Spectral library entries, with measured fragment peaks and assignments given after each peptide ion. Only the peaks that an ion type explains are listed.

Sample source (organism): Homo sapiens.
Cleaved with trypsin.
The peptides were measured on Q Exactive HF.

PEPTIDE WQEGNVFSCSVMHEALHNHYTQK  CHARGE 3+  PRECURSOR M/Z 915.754
287.151	178	a2
298.118	999	b2-NH3
315.144	711	b2
376.220	249	y3
539.286	214	y4
676.339	211	y5
790.389	284	y6
899.425	156	y15++
927.444	355	y7
942.936	249	y16++
1016.461	382	y17++
1016.961	686	y17++ isotope
1040.533	155	y8
1065.998	216	y18++
1111.563	292	y9
1151.535	417	y20++
1207.047	669	y21-H2O++
1216.043	271	y21++
1240.613	169	y10
1271.085	253	y22-H2O++
1377.676	338	y11
1508.702	221	y12
Estimated probability: 90%

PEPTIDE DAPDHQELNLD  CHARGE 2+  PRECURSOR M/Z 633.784
88.039	88	a1
101.071	63	immonium Q
110.071	166	immonium H
134.045	165	y1
159.076	999	a2
187.071	385	b2
200.139	501	int(LN-CO)
213.088	53	int(PD)
228.134	612	int(LN)
229.117	90	y2-H2O
247.128	746	y2
266.123	84	int(HQ)
344.146	103	y3-NH3
350.144	134	int(PDH)
478.203	208	int(PDHQ)
508.212	62	a5
536.210	118	b5
567.263	59	b10++
607.245	311	int(PDHQE)
664.268	235	b6
720.329	226	int(PDHQEL)
793.309	554	b7
878.396	61	a8
889.375	57	b8-NH3
906.394	509	b8
1002.422	57	b9-H2O
1003.412	161	b9-NH3
1020.439	933	b9
1063.465	77	y9-NH3
Estimated probability: 99%